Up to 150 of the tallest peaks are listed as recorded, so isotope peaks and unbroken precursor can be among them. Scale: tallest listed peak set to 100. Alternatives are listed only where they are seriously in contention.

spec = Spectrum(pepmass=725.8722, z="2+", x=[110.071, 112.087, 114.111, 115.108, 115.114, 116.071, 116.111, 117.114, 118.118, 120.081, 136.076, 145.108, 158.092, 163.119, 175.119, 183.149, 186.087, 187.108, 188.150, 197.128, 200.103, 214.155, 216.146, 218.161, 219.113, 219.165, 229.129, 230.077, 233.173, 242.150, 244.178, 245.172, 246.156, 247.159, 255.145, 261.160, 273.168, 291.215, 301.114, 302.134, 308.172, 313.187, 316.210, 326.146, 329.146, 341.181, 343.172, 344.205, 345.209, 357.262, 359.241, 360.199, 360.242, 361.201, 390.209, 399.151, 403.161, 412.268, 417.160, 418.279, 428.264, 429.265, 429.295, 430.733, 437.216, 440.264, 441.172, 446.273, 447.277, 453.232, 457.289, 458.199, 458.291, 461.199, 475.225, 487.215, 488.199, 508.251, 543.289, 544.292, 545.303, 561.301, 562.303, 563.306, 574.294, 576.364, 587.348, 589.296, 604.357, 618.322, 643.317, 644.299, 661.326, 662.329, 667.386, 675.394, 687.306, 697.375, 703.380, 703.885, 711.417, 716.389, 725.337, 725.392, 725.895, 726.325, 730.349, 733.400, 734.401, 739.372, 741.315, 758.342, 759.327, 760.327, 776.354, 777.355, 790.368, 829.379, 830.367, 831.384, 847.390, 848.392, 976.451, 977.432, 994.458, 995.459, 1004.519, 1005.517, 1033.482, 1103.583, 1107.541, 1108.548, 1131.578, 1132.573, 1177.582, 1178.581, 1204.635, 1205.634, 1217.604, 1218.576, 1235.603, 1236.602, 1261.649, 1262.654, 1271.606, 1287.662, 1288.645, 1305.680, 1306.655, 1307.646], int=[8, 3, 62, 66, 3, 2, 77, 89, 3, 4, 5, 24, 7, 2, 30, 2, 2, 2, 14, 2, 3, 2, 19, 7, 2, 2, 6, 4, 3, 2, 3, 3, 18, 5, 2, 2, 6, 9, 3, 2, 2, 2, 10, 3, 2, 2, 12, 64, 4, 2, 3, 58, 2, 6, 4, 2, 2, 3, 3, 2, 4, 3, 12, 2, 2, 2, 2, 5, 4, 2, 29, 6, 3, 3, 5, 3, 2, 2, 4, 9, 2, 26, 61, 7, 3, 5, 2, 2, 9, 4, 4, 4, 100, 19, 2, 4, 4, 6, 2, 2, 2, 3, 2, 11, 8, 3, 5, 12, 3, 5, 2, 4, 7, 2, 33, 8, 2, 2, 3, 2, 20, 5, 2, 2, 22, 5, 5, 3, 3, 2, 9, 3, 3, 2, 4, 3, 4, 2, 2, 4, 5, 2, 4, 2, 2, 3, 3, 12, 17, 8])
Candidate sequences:
1. [iTRAQ4plex]-AQIFAN[Deamidated]SVDNAR (confidence 99%)
PTMs: an iTRAQ 4-plex tag on the N-terminus and deamidation on N6
Molecular formula: C59[13C]3H99N18[15N]O21
Calculated mass: 1449.7334 Da
Bonds covered: 11 of 11
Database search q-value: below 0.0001
Source protein: Keratin, type I cytoskeletal 18 (Krt18, P05784)
Taxon: Mus musculus
Precursor neutral mass: 1449.730 Da
Assigned peaks:
175.12: y1
246.16: y2
360.20: y3
475.23: y4
574.29: y5
661.33: y6
776.35: y7
847.39: y8
994.46: y9
1107.54: y10
1235.60: y11
216.15: b1
344.21: b2
457.29: b3
604.36: b4
675.39: b5
158.09: y1-NH3
229.13: y2-NH3
343.17: y3-NH3
458.20: y4-NH3
643.32: y6-H2O
644.30: y6-NH3
758.34: y7-H2O
759.33: y7-NH3
829.38: y8-H2O
830.37: y8-NH3
976.45: y9-H2O
977.43: y9-NH3
1218.58: y11-NH3
440.26: b3-NH3
188.15: a1
316.21: a2
429.30: a3
576.36: a4
186.09: internal-NA
187.11: internal-SV
214.16: internal-QI-CO
219.11: internal-FA
230.08: internal-DN
242.15: internal-QI
261.16: internal-IF
301.11: internal-DNA
302.13: internal-N[Deamidated]SV
329.15: internal-VDN
417.16: internal-N[Deamidated]SVD
112.09: R-NH3 immonium
120.08: F immonium
145.11: tag ion
114.11: reporter
115.11: reporter
115.11: reporter
116.11: reporter
117.11: reporter
118.12: reporter iso1
247.16: y2 iso1
345.21: b2 iso1
361.20: y3 iso1
458.29: b3 iso1
662.33: y6 iso1
760.33: y7-NH3 iso1
777.36: y7 iso1
848.39: y8 iso1
995.46: y9 iso1
1108.55: y10 iso1
1236.60: y11 iso1

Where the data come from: Sample origin: Mus musculus. Recorded for this sample: material: sperm; itraq mix: Cmtm4 knockout and wild type. Protease for the digest: trypsin. MS used: Q Exactive.